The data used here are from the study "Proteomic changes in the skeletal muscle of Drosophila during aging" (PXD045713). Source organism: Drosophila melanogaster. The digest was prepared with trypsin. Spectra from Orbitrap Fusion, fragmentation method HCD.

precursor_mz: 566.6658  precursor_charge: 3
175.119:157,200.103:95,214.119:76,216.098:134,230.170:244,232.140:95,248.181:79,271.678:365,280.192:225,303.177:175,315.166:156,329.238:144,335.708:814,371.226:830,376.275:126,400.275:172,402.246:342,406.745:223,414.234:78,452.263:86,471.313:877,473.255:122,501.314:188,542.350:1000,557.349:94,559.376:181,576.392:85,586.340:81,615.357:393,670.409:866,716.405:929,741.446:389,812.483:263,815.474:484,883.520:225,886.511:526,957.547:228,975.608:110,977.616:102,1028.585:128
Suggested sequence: (tmt)-VAAAQAAAVTNVVAGR
Chance of being right: 0.99
Modified residues: a TMT 6/10/11-plex tag on the N-terminus
Error: -1.8 ppm
Matched intensity: 70%
Bond coverage: 15 of 15
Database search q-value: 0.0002
Source protein: Calcium-dependent secretion activator (Cadps, Q9NHE5)
Taxon: Drosophila melanogaster
Precursor neutral mass: 1696.976 Da
Ion assignments: 175.119 y1, 200.103 internal AQ, 214.119 internal NV, 216.098 internal TN, 230.170 tag ion, 232.140 y2, 303.177 y3, 315.166 internal VTN, 329.238 b1, 400.275 b2, 402.246 y4, 414.234 internal VTNV, 471.313 b3, 501.314 y5, 542.350 b4, 615.357 y6, 670.409 b5, 716.405 y7, 741.446 b6, 812.483 b7, 815.474 y8, 883.520 b8, 886.511 y9, 957.547 y10, 1028.585 y11